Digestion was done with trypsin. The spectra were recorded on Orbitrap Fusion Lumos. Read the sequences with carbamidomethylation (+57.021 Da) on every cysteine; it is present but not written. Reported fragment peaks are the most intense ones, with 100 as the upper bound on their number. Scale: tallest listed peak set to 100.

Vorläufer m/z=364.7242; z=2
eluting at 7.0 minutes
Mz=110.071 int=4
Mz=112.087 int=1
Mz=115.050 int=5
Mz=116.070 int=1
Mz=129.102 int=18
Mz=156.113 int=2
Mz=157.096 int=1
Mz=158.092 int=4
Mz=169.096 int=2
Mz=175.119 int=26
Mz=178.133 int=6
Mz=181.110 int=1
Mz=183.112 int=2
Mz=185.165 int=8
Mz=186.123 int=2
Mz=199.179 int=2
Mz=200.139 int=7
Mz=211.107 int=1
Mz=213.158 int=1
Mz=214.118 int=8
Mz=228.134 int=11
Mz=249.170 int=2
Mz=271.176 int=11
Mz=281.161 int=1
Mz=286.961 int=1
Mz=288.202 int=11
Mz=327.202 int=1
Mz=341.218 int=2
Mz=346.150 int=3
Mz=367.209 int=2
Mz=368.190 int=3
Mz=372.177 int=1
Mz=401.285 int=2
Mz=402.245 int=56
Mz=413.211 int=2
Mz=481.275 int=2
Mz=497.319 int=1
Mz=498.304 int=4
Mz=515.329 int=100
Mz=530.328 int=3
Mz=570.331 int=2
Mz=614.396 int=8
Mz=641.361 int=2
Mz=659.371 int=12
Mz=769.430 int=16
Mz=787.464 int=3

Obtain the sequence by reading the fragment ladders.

The 2+ precursor at m/z 364.7242 corresponds to a neutral mass of 727.434 Da.

Starting from water plus a proton (19.018), the y series reads from the C-terminus:
y1 175.119: +156.101 = R
y2 288.202: +113.083 = L/I
y3 402.245: +114.043 = N
y4 515.329: +113.084 = L/I
y5 614.396: +99.067 = V
Last y ion to MH+: 114.05 = a mass that would fit N, or G + G

b series, reading in from the N-terminus, initial value a proton (1.007):
b 115.050: +114.043 = a mass that would fit N, or G + G
b 214.118: +99.068 = V
b 327.202: +113.084 = L/I
The whole peptide (MH+ - H2O) lies 383.23 above the last b ion, matching residues not identified by this step

Result: <114.043>VLNLR, incomplete where a mass is shown. Mass does not tell L from I, so L stands for either.

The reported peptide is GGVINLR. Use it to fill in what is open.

- GG: calculated 114.043, observed 114.043
Peptide mass: 727.434 Da (calculated).

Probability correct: 0.99
Matched peaks: {"175.119": "y1 +R", "288.202": "y2 +L", "402.245": "y3 +N", "515.329": "y4 +I", "614.396": "y5 +V", "115.050": "b2 +GG", "214.118": "b3 +V", "327.202": "b4 +I", "158.092": "y1-NH3", "271.176": "y2-NH3", "497.319": "y4-H2O", "498.304": "y4-NH3", "186.123": "a3", "129.102": "int. GV-CO", "157.096": "int. GV", "185.165": "int. VI-CO", "200.139": "int. IN-CO", "213.158": "int. VI", "228.134": "int. IN", "341.218": "int. INL", "112.087": "imm(R-NH3)"}